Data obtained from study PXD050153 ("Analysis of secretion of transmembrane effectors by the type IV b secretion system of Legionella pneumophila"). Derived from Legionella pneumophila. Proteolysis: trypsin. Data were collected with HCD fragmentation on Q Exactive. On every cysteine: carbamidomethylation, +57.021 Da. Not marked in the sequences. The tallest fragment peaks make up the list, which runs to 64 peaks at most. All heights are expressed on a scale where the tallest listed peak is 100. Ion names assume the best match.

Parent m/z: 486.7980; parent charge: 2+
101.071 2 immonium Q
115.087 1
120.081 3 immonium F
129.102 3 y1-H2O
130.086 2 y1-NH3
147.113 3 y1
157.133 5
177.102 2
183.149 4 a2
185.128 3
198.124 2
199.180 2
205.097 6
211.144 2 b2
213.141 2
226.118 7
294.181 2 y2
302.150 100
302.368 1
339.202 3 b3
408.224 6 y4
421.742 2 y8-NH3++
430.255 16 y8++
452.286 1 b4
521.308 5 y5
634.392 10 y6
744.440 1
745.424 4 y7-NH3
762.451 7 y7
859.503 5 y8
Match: LPQLIGGFK (99%)
Modifications: none; Calculated monoisotopic mass: 971.5804 Da; Intensity explained: 38%; Observed mass: 971.581 Da; Order not shown by the fragments: none